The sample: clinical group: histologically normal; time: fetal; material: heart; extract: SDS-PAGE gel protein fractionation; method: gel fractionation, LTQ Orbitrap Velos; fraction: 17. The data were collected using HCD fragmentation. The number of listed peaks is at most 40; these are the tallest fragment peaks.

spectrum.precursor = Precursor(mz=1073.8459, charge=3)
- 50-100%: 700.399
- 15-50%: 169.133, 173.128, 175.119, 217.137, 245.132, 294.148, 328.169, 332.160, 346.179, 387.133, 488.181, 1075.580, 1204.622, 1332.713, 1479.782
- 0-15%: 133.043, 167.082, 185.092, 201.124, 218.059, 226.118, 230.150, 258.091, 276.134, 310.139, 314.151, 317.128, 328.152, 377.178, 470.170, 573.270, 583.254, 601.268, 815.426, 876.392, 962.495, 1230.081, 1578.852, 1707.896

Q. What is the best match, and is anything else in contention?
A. IMTVGC[Carbamidomethyl]VAGDEESYEVFKELFDPIISDR (high, 99%)

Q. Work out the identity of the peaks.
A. y1 = 175.119; y3 = 377.178; y6 = 700.399; y7 = 815.426; y8 = 962.495; y9 = 1075.580; y10 = 1204.622; y11 = 1332.713; y12 = 1479.782; y13 = 1578.852; y14 = 1707.896; y21^2 = 1230.081; b2 = 245.132; b3 = 346.179; b3-H2O = 328.169; a2 = 217.137; int TV-CO = 173.128; int TV = 201.124; int GC[Carbamidomethyl] = 218.059; int VGC[Carbamidomethyl] = 317.128; C(cam) immonium = 133.043

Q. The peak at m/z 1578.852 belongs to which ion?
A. m/z 1578.852, ion y13, the last 13 residues (VFKELFDPIISDR), charge 1+.

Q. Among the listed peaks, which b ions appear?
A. b2 and b3.